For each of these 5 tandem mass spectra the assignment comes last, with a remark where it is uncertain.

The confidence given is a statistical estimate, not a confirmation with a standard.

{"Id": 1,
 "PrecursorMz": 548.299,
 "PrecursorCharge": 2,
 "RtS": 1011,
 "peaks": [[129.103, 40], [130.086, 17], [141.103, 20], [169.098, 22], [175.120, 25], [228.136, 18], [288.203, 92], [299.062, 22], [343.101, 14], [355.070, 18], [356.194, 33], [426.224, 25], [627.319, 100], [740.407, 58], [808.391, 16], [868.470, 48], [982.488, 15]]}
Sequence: LNQISHDIR
Match probability: 99%
Other candidates: none
Matched intensity: 74%
Assignments:
175.120,y1
228.136,b2
288.203,y2
356.194,b3
426.224,y7-NH3^2
627.319,y5
740.407,y6
808.391,b7
868.470,y7
982.488,y8

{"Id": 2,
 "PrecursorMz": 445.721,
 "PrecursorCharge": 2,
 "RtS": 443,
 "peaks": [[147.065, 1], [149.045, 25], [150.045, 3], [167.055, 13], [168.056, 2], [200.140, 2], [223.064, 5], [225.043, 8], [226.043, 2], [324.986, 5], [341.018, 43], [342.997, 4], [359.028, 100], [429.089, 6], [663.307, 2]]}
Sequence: NLSSADAGR
Match probability: 60%
Other candidates: none
Assignments:
200.140,a2
663.307,y7

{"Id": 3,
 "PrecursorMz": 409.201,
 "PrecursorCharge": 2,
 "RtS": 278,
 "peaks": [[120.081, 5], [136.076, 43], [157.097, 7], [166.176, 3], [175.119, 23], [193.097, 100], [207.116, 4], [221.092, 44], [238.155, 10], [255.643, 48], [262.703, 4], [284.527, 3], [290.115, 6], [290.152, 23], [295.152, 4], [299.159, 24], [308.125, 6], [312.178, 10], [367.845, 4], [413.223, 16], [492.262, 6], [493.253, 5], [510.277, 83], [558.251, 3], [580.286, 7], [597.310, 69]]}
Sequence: GYSPTHR
Match probability: 99%
Other candidates: none
Matched intensity: 92%
Assignments:
136.076,imm. Y
175.119,y1
193.097,a2
221.092,b2
255.643,y4^2
290.115,b3-H2O
290.152,y5-H2O^2
295.152,y2-NH3
299.159,y5^2
308.125,b3
312.178,y2
413.223,y3
492.262,y4-H2O
493.253,y4-NH3
510.277,y4
580.286,y5-NH3
597.310,y5

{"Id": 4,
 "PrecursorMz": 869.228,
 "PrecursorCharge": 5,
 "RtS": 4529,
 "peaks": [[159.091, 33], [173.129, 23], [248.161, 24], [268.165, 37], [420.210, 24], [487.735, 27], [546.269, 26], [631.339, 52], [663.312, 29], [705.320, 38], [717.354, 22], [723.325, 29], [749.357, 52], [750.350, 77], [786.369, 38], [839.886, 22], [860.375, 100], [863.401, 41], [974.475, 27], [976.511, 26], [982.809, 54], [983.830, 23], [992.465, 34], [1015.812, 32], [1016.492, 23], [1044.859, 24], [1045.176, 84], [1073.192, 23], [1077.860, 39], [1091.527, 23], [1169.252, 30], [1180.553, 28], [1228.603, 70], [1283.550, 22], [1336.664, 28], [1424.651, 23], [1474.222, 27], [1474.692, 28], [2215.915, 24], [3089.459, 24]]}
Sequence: unknown

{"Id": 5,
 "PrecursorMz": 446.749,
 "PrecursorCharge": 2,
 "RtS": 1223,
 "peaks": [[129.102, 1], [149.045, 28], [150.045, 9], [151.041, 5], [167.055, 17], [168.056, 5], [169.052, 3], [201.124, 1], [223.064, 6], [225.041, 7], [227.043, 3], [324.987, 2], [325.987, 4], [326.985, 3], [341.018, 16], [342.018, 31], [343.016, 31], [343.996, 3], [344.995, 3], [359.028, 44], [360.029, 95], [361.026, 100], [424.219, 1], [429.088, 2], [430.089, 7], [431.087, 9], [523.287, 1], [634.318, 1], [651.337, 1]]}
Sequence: AGLQVYNK
Match probability: 80%
Other candidates: none
Assignments:
129.102,y1-H2O
424.219,y3
523.287,y4
634.318,y5-NH3
651.337,y5

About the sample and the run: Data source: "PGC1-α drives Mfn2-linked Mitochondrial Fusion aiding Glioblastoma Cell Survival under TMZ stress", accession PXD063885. Sample from Homo sapiens. Proteins reduced with TCEP, alkylated with iodoacetamide, trypsin-digested for 16 h at 37°C, C18-cleaned, dried and resuspended in 2% acetonitrile with 0.1% formic acid; analysed on an Orbitrap Exploris 240. The peptides come from proteins digested with trypsin. The measurements used Orbitrap Exploris 240 as the mass spectrometer and HCD for fragmentation.